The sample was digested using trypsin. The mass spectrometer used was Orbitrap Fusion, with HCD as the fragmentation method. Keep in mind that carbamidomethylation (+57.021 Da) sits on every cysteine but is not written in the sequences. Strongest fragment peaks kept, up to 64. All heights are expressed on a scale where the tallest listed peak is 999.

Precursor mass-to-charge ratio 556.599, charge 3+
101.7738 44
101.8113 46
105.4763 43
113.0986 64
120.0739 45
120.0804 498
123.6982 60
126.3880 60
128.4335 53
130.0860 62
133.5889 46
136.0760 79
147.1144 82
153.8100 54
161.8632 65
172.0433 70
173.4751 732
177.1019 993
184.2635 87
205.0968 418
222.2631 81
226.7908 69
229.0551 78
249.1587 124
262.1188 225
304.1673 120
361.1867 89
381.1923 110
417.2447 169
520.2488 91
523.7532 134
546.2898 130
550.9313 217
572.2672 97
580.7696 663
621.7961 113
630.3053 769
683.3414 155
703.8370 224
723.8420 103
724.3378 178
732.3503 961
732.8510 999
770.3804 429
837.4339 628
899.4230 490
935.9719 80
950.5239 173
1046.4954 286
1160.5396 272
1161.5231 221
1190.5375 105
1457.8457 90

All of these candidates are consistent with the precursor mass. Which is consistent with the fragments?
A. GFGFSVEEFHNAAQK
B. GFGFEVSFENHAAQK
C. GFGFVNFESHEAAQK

Choice C, GFGFVNFESHEAAQK.

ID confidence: 99%
Peak annotations:
- y13(2+) M+1, 732.8510
- a2, 177.1019
- y13(2+), 732.3503
- y11(2+), 630.3053
- y10(2+), 580.7696
- immonium F, 120.0804
- y8, 899.4230
- y7, 770.3804
- b2, 205.0968
- y9, 1046.4954
- y10, 1160.5396
- b3, 262.1188
- y12(2+), 703.8370
- parent-NH3(3+), 550.9313
- y13-NH3(2+) M+1, 724.3378
- y4, 417.2447
- y6, 683.3414
- y9(2+), 523.7532
- y5, 546.2898
- GFV internal, 304.1673
- y11-NH3(2+), 621.7961
- y13-NH3(2+), 723.8420
- y10-NH3(2+), 572.2672
- FVN internal, 361.1867
- y1, 147.1144
- y1-NH3, 130.0860